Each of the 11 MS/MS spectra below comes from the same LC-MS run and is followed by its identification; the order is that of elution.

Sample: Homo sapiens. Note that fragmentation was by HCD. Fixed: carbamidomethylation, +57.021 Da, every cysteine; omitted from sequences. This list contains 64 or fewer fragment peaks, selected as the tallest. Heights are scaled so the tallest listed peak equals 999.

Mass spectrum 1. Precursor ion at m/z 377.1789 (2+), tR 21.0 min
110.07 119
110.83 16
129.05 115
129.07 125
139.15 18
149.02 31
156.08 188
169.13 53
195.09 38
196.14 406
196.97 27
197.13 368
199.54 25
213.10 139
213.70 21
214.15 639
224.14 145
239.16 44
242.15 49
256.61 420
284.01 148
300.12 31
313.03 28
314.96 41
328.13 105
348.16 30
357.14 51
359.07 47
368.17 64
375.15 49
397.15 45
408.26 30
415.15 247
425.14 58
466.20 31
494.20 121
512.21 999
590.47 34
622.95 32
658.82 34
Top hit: QIPSDGH - 99%
Explained intensity: 65%
Identified fragments:
y1 +H: 156.08
y2 +G: 213.10
y3 +D: 328.13
y4 +S: 415.15
y5 +P: 512.21
y5²⁺: 256.61
b2 +QI: 242.15
y2-H2O: 195.09
y4-H2O: 397.15
y5-H2O: 494.20
b2-H2O: 224.14
a2: 214.15
parent-H2O²⁺: 368.17
internal-PSD: 300.12
internal-PSDG: 357.14
immonium H: 110.07

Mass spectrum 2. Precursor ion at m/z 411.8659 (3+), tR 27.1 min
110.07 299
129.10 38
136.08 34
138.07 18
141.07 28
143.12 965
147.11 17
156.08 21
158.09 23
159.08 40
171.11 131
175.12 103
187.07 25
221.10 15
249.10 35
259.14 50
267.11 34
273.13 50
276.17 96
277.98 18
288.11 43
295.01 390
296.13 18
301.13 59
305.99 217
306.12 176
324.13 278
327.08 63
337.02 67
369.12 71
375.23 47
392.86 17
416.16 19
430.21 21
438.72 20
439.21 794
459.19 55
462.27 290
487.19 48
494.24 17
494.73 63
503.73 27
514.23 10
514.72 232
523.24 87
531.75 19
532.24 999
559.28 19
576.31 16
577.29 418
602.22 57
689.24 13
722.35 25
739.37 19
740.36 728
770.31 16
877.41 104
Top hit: GLGEHYN[Deamidated]SVTR - 99%
Explained intensity: 81%
Identified fragments:
y1 +R: 175.12
y2 +T: 276.17
y3 +V: 375.23
y4 +S: 462.27
y5 +N[Deamidated]: 577.29
y6 +Y: 740.36
y7 +H: 877.41
y7²⁺: 439.21
y8²⁺ +E: 503.73
y9²⁺ +G: 532.24
y10³⁺ +L: 392.86
b2 +GL: 171.11
b5 +GEH: 494.24
y1-NH3: 158.09
y2-NH3: 259.14
y5-H2O: 559.28
y6-H2O: 722.35
y7-H2O²⁺: 430.21
y8-H2O²⁺: 494.73
y9-H2O²⁺: 523.24
a2: 143.12
internal-GE-CO: 159.08
internal-GE: 187.07
internal-EH-H2O: 249.10
internal-EH: 267.11
internal-HY-CO: 273.13
internal-HY: 301.13
internal-GEH-H2O: 306.12
internal-GEH: 324.13
internal-HYN[Deamidated]: 416.16
internal-GEHY: 487.19
immonium H: 110.07
immonium Y: 136.08

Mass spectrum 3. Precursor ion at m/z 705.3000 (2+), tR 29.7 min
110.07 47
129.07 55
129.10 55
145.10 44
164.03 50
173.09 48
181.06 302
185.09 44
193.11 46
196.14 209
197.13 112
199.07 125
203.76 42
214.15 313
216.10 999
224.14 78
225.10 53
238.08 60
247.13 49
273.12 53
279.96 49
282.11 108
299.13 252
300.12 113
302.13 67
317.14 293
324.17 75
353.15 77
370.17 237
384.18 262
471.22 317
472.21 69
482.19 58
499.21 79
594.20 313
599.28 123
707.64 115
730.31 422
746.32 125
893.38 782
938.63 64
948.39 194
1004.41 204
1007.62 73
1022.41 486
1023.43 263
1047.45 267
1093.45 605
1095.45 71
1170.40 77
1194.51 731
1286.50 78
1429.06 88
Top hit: SQTAEYMQSHVE - 99%
Explained intensity: 65%
Identified fragments:
y2 +VE: 247.13
y3 +H: 384.18
y4 +S: 471.22
y5 +Q: 599.28
y6 +M: 730.31
y7 +Y: 893.38
y8 +E: 1022.41
y9 +A: 1093.45
y10 +T: 1194.51
b2 +SQ: 216.10
b3 +T: 317.14
y8-H2O: 1004.41
b2-NH3: 199.07
b3-H2O: 299.13
b3-NH3: 300.12
b4-H2O: 370.17
b5-H2O: 499.21
internal-TA-CO: 145.10
internal-TA: 173.09
internal-SH: 225.10
internal-TAE: 302.13
internal-SHV: 324.17
immonium H: 110.07

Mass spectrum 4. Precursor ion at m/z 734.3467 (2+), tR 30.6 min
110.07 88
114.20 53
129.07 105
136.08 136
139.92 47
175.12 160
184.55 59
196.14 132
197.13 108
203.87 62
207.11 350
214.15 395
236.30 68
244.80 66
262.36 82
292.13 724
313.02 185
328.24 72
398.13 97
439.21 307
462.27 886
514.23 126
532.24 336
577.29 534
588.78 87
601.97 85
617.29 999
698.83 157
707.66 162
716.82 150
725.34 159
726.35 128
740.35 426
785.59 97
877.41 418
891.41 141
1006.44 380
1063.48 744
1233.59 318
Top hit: AYGLGEHYN[Deamidated]SVTR - 99%
Explained intensity: 72%
Identified fragments:
y1 +R: 175.12
y4 +SVT: 462.27
y5 +N[Deamidated]: 577.29
y6 +Y: 740.35
y7 +H: 877.41
y7²⁺: 439.21
y9 +GE: 1063.48
y9²⁺: 532.24
y10²⁺ +L: 588.78
y11 +G: 1233.59
y11²⁺: 617.29
y12²⁺ +Y: 698.83
b3 +AYG: 292.13
b8: 891.41
a2: 207.11
parent-H2O²⁺: 725.34
immonium H: 110.07
immonium Y: 136.08

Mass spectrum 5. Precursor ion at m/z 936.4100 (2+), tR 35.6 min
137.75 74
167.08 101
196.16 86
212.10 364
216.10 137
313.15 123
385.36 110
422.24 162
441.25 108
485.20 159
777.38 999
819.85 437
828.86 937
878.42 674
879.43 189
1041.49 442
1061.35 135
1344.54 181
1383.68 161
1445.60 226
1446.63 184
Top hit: TNPNTGDMYTPEEFQK - 90%
Explained intensity: 78%
Identified fragments:
y3 +FQK: 422.24
y6 +PEE: 777.38
y7 +T: 878.42
y8 +Y: 1041.49
y12: 1445.60
y14²⁺ +PN: 828.86
b2 +TN: 216.10
b3 +P: 313.15
y14-H2O²⁺: 819.85
internal-NP: 212.10
internal-PNTGD: 485.20

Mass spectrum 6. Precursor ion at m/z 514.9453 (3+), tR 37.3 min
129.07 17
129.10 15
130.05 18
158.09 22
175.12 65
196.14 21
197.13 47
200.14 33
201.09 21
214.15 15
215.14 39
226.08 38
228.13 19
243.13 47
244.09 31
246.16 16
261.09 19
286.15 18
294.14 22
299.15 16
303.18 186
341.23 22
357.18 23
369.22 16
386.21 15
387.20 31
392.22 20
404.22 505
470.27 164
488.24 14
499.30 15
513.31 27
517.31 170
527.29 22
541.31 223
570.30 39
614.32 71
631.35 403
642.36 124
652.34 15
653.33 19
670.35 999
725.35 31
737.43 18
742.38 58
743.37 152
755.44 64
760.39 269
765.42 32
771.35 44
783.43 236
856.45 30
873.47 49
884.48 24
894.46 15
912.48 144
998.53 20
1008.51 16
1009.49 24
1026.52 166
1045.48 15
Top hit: RIAEAEIENLTGAR - 99%
Explained intensity: 94%
Identified fragments:
y1 +R: 175.12
y2 +A: 246.16
y3 +G: 303.18
y4 +T: 404.22
y5 +L: 517.31
y6 +N: 631.35
y7 +E: 760.39
y8 +I: 873.47
b3 +RIA: 341.23
b4 +E: 470.27
b5 +A: 541.31
b6 +E: 670.35
b7 +I: 783.43
b7²⁺: 392.22
b8 +E: 912.48
b9 +N: 1026.52
b10²⁺ +L: 570.30
y1-NH3: 158.09
y3-NH3: 286.15
y4-H2O: 386.21
y4-NH3: 387.20
y5-H2O: 499.30
y6-NH3: 614.32
y7-H2O: 742.38
y7-NH3: 743.37
y8-NH3: 856.45
b6-H2O: 652.34
b6-NH3: 653.33
b7-H2O: 765.42
b8-H2O: 894.46
b9-H2O: 1008.51
b9-NH3: 1009.49
a5: 513.31
a6: 642.36
a7: 755.44
a8: 884.48
a9: 998.53
internal-GA: 129.07
internal-LT-H2O: 197.13
internal-NL-CO: 200.14
internal-AE: 201.09
internal-LT: 215.14
internal-EN-H2O: 226.08
internal-NL: 228.13
internal-EI: 243.13
internal-EN: 244.09
internal-IEN: 357.18

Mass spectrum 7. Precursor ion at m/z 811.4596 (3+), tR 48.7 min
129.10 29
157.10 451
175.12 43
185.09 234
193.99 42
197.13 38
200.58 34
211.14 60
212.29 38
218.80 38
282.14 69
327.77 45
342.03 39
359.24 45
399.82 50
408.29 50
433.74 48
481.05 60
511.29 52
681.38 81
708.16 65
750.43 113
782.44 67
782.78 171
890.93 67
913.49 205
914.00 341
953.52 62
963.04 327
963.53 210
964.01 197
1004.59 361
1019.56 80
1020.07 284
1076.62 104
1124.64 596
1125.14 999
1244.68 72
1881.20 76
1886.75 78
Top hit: SPPIIVGEEYSKKPLILVYMR - 90%
Explained intensity: 68%
Identified fragments:
y1 +R: 175.12
y5: 681.38
y8 +PLI: 1004.59
y15²⁺: 913.49
y16²⁺ +V: 963.04
y17²⁺ +I: 1019.56
y19²⁺ +PI: 1124.64
y20³⁺ +P: 782.44
b2 +SP: 185.09
b3 +P: 282.14
a2: 157.10
internal-PI: 211.14
y20³⁺ isotope: 782.78
y15²⁺ isotope: 914.00
y19²⁺ isotope: 1125.14

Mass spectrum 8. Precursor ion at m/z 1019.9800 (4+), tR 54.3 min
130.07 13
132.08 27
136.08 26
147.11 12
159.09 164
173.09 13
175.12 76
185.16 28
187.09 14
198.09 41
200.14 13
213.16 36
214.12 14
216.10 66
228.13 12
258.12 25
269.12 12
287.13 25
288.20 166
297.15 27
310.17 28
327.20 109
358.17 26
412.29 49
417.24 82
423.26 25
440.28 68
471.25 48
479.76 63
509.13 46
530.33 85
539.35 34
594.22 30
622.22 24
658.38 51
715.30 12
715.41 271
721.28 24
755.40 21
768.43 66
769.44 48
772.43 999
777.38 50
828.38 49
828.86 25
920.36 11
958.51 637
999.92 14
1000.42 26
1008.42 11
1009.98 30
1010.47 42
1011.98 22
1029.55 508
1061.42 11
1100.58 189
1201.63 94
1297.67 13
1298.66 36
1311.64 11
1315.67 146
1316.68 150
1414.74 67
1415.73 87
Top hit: LTNPNTGDM[Oxidation]YTPEEFQKYCEDIVNTAAWGGQLELR - 90%
Explained intensity: 82%
Identified fragments:
y1 +R: 175.12
y2 +L: 288.20
y3 +E: 417.24
y4 +L: 530.33
y5 +Q: 658.38
y6 +G: 715.41
y7 +G: 772.43
y8 +W: 958.51
y8²⁺: 479.76
y9 +A: 1029.55
y10 +A: 1100.58
y11 +T: 1201.63
y12 +N: 1315.67
y13 +V: 1414.74
y7-NH3: 755.40
y8-NH3²⁺: 471.25
y12-H2O: 1297.67
y12-NH3: 1298.66
internal-TA: 173.09
internal-IV-CO: 185.16
internal-TN-H2O: 198.09
internal-IV: 213.16
internal-VN: 214.12
internal-TN: 216.10
internal-AW: 258.12
internal-NTA-H2O: 269.12
internal-NTA: 287.13
internal-IVN: 327.20
internal-NTAA: 358.17
immonium Y: 136.08
immonium W: 159.09
y12 isotope: 1316.68

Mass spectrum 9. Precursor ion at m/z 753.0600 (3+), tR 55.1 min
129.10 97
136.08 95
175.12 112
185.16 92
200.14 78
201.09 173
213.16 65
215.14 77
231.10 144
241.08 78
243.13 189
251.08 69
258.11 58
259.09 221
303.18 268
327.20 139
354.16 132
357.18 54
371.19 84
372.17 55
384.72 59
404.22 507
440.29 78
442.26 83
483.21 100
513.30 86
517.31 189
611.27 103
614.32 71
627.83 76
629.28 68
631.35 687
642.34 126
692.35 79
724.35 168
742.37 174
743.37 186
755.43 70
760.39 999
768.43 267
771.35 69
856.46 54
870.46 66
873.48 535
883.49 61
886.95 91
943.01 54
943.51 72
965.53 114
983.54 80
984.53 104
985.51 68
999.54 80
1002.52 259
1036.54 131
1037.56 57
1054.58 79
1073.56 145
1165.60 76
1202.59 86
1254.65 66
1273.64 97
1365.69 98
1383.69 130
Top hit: [Carbamyl]-KEREERIAEAEIENLTGAR - 90%
Explained intensity: 58%
Identified fragments:
y1 +R: 175.12
y3 +GA: 303.18
y4 +T: 404.22
y5 +L: 517.31
y6 +N: 631.35
y7 +E: 760.39
y8 +I: 873.48
y9 +E: 1002.52
y10 +A: 1073.56
y12 +AE: 1273.64
b7: 984.53
y6-NH3: 614.32
y7-NH3: 743.37
internal-AE: 201.09
internal-LT: 215.14
internal-EE-CO: 231.10
internal-EE-H2O: 241.08
internal-EI: 243.13
internal-EE: 259.09
internal-EIE-H2O: 354.16
internal-IEN: 357.18
internal-EIE: 372.17

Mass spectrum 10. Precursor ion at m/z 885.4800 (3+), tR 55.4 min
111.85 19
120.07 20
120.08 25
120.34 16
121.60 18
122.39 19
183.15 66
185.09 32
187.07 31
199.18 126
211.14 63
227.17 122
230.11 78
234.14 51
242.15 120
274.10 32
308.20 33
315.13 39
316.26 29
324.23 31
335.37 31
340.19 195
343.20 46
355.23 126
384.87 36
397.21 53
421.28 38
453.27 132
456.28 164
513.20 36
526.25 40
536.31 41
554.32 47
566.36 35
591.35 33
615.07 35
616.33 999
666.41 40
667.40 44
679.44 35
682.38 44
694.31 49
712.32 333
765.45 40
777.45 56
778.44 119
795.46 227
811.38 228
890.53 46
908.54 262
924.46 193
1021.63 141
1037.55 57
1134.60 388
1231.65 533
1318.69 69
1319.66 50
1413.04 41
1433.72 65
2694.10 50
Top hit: ILQTPIEIIQADSPPIIVGEEYSK via the M+1 peak - 85%
Explained intensity: 88%
Identified fragments:
y2 +SK: 234.14
y3 +Y: 397.21
y4 +E: 526.25
y6 +GE: 712.32
y7 +V: 811.38
y8 +I: 924.46
y9 +I: 1037.55
y10 +P: 1134.60
y11 +P: 1231.65
y11²⁺: 616.33
y12 +S: 1318.69
y13 +D: 1433.72
b2 +IL: 227.17
b3 +Q: 355.23
b4 +T: 456.28
b6 +PI: 666.41
b7 +E: 795.46
b8 +I: 908.54
b9 +I: 1021.63
y6-H2O: 694.31
b5-NH3: 536.31
b7-H2O: 777.45
b8-H2O: 890.53
a2: 199.18
internal-PI-CO: 183.15
internal-SP: 185.09
internal-AD: 187.07
internal-PI: 211.14
internal-QT: 230.11
internal-LQ: 242.15
internal-PPI: 308.20
internal-QAD: 315.13
internal-PII: 324.23
internal-PIE: 340.19
internal-LQT: 343.20
internal-PPII: 421.28
internal-PIEI: 453.27
b7-H2O isotope: 778.44

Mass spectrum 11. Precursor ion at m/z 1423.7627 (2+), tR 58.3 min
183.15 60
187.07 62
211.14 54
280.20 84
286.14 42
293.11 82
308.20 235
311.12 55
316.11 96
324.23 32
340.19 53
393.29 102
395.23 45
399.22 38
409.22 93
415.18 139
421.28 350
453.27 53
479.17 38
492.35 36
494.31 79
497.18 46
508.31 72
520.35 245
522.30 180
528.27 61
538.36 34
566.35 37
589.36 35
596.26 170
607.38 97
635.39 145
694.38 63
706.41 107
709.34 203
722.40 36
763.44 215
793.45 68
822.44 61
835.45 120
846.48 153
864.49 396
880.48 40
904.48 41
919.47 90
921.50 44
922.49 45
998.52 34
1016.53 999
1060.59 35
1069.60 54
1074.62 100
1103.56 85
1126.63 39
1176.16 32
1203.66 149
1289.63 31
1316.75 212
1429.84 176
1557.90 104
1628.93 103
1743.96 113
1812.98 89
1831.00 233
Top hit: ALSHILQTPIEIIQADSPPIIVGEEY - 99%
Explained intensity: 85%
Identified fragments:
y2 +EY: 311.12
y4 +GE: 497.18
y5 +V: 596.26
y6 +I: 709.34
y8 +PI: 919.47
y9 +P: 1016.53
y10 +S: 1103.56
y12 +AD: 1289.63
b4: 409.22
b5 +I: 522.30
b6 +L: 635.39
b7 +Q: 763.44
b8 +T: 864.49
b10 +PI: 1074.62
b11 +E: 1203.66
b12 +I: 1316.75
b13 +I: 1429.84
b14 +Q: 1557.90
b15 +A: 1628.93
b16 +D: 1743.96
b17 +S: 1831.00
b20²⁺ +PPI: 1069.60
y2-H2O: 293.11
y4-H2O: 479.17
y9-H2O: 998.52
b8-H2O: 846.48
b13-H2O²⁺: 706.41
b17-H2O: 1812.98
b20-H2O²⁺: 1060.59
a5: 494.31
internal-PI-CO: 183.15
internal-AD: 187.07
internal-PI: 211.14
internal-VGE: 286.14
internal-PPI: 308.20
internal-GEE: 316.11
internal-PII: 324.23
internal-PIE: 340.19
internal-SPPI: 395.23
internal-IVGE: 399.22
internal-VGEE: 415.18
internal-PPII: 421.28
internal-PIEI: 453.27
internal-PPIIV: 520.35
internal-PIEII: 566.35